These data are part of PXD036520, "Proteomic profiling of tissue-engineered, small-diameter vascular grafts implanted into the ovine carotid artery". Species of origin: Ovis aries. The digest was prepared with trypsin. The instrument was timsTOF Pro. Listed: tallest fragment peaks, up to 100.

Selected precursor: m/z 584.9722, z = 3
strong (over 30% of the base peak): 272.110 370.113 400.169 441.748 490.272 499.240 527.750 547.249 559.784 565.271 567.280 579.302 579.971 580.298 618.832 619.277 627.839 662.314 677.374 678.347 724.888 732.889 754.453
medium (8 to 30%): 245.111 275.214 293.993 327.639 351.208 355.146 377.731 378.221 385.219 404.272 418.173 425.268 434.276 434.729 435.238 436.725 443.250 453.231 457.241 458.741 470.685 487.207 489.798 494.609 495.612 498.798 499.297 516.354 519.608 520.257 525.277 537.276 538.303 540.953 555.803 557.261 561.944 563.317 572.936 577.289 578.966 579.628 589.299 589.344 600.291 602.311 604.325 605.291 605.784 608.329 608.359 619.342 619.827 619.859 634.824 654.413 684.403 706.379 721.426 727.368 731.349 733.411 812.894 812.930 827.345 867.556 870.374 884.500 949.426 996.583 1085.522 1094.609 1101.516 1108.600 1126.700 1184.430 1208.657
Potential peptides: {"C[Pyro-carbamidomethyl]KQVEEELTHLQKK": "60%"}
Precursor neutral mass: 1751.895 Da
Explained peaks:
m/z 272.110: b2
m/z 377.731: y6++
m/z 400.169: b3
m/z 425.268: y7-H2O++
m/z 434.276: y7++
m/z 487.207: int. VEEE
m/z 489.798: y8-H2O++
m/z 490.272: y8-NH3++
m/z 498.798: y8++
m/z 499.240: b4
m/z 516.354: y4
m/z 563.317: y9++
m/z 578.966: prec-H2O+++
m/z 579.302: prec-NH3+++
m/z 618.832: y10-H2O++
m/z 619.277: b10++
m/z 627.839: y10++
m/z 677.374: y11++
m/z 731.349: b12-NH3++
m/z 732.889: y12-NH3++
m/z 754.453: y6
m/z 867.556: y7
m/z 996.583: y8
m/z 1108.600: y9-NH3